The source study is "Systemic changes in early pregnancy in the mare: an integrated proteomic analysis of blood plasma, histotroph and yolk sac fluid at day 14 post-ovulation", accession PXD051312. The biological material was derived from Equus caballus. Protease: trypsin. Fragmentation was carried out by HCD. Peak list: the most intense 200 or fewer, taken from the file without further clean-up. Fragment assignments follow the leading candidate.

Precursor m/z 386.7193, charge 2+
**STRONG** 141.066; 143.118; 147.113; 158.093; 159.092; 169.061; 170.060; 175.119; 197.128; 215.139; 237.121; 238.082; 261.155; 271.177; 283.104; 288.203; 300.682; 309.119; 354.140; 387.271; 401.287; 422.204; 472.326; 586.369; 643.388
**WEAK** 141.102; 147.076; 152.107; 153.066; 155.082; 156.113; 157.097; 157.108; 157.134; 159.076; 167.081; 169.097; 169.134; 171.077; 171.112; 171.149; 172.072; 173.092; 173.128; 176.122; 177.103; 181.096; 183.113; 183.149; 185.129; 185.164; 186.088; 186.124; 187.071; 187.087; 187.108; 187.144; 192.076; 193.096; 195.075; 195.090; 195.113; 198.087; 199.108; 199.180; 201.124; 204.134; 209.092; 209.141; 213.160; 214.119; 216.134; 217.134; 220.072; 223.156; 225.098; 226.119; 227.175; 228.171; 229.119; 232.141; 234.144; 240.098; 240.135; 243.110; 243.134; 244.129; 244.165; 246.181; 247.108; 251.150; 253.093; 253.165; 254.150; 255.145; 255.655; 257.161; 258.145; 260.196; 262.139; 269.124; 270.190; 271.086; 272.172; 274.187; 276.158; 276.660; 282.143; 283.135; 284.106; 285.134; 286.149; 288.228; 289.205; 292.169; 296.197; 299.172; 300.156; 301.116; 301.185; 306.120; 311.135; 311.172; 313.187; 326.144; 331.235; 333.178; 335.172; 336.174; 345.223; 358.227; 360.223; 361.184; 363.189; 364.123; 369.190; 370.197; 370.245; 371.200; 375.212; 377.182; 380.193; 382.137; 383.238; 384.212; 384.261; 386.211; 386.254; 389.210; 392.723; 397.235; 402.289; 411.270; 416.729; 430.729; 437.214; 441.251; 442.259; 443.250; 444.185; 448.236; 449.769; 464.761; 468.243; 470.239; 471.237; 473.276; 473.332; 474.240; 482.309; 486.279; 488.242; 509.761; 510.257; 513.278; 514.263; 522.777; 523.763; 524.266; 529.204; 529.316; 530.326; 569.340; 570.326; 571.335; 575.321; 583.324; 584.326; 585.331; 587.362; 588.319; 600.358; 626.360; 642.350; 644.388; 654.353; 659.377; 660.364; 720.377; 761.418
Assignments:
175.119	y1
288.203	y2
401.287	y3
472.326	y4
586.369	y5
643.388	y6
187.071	b2
301.116	b3
157.108	y1-H2O
158.093	y1-NH3
271.177	y2-NH3
384.261	y3-NH3
569.340	y5-NH3
626.360	y6-NH3
169.061	b2-H2O
283.104	b3-H2O
354.140	b4-H2O
159.076	a2
157.134	internal AL-CO
172.072	internal GN
185.129	internal AL
186.088	internal NA
199.180	internal LL-CO
227.175	internal LL
243.110	internal GNA
299.172	internal NAL
176.122	y1 M+1
284.106	b3-H2O M+1
289.205	y2 M+1
402.289	y3 M+1
473.332	y4 M+1
644.388	y6 M+1
Likeliest peptide: EGNALLR
ID confidence: 0.99
Modifications: none; Theoretical neutral mass: 771.4239 Da; Explained intensity: 43%; Cleavages seen: 6 of 6; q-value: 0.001; Protein's organism: Equus caballus